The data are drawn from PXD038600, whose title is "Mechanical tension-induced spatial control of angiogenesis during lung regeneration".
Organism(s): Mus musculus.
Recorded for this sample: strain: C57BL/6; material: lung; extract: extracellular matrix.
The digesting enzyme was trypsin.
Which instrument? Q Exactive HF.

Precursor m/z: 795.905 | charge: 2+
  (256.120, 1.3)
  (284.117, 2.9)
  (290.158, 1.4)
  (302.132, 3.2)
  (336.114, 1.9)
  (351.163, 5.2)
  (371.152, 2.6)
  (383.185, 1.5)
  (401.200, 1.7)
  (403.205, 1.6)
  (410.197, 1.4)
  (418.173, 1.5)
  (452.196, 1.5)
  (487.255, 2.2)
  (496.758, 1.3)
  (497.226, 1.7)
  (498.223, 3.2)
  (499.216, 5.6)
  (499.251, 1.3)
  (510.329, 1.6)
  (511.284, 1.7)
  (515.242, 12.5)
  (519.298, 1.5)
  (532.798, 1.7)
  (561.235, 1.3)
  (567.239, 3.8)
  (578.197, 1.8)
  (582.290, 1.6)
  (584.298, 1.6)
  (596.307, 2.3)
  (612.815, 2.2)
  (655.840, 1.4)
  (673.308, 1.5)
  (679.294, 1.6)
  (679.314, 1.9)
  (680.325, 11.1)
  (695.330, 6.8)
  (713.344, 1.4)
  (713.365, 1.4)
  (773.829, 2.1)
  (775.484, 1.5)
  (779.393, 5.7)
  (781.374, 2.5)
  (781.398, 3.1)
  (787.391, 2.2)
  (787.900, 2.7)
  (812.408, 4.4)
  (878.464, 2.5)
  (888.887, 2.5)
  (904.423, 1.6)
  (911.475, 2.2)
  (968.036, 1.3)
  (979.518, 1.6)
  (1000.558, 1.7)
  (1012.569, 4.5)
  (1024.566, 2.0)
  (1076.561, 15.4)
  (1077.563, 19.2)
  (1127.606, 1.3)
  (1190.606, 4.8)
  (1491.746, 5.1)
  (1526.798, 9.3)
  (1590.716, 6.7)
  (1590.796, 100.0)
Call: VN(deam)SVNPTVVLTDM(ox)GK
Assignment confidence: 0.98
Molecular formula: C67H115N17O25S
Calculated monoisotopic mass: 1589.7971 Da
Explained intensity: 74%
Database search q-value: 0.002
Source protein: Carbonyl reductase [NADPH] 2 (Cbr2, P08074)
Protein positions: 174-188
Precursor neutral mass: 1589.795 Da
Order taken from the database: N2-S3, T11-D12, M13-K15
Peak annotations:
* 284.117 = b(3)-18
* 302.132 = b(3)
* 351.163 = y(3)
* 383.185 = b(4)-18
* 401.200 = b(4)
* 497.226 = b(5)-18
* 498.223 = b(5)-17
* 510.329 = internal PTVVL
* 515.242 = b(5)
* 567.239 = y(5)
* 680.325 = y(6)
* 695.330 = b(7)-18
* 713.344 = b(7)
* 779.393 = y(7)
* 787.391 = parent-17(2+)
* 787.900 = parent-17(2+) 13C
* 812.408 = b(8)
* 878.464 = y(8)
* 911.475 = b(9)
* 979.518 = y(9)
* 1012.569 = y(10)-64
* 1024.566 = b(10)
* 1076.561 = y(10)
* 1077.563 = y(10) 13C
* 1190.606 = y(11)
* 1491.746 = y(14)
* 1590.796 = parent